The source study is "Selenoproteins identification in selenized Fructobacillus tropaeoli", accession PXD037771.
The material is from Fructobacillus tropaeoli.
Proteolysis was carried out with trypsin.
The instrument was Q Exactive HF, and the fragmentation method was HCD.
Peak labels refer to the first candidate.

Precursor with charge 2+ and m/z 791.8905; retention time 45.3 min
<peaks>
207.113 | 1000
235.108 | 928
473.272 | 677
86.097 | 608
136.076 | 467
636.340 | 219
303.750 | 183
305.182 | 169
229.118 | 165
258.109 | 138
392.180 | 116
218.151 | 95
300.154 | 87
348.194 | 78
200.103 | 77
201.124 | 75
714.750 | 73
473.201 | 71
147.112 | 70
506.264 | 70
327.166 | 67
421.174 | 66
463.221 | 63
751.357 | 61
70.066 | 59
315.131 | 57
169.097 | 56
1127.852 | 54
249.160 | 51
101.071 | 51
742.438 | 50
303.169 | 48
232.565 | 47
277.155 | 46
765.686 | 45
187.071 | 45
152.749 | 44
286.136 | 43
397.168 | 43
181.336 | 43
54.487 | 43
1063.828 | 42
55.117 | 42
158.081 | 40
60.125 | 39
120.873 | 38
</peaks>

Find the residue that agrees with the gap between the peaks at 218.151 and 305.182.
The two peaks differ by 87.031; this matches serine (S), residue mass 87.032.

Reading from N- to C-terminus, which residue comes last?
K = lysine.

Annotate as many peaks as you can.
- y1+ +K, 147.112
- y2+ +A, 218.151
- y3+ +S, 305.182
- y5+ +PA, 473.272
- y6+ +Y, 636.340
- y7+ +D, 751.357
- b2+ +AY, 235.108
- b3+ +L, 348.194
- b4+ +D, 463.221
- y2-NH3+, 201.124
- a2+, 207.113
- int(PA), 169.097
- int(DA), 187.071
- int(AQ), 200.103
- int(LD), 229.118
- int(YL-CO), 249.160
- int(YL), 277.155
- int(LDA), 300.154
- int(DAQ), 315.131
- int(PASA), 327.166
- int(YLD), 392.180
- Imm-P, 70.066
- Imm-L/I, 86.097
- Imm-Q, 101.071
- Imm-Y, 136.076

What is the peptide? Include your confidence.
1. AYLDAQGIDYPASAK	very strong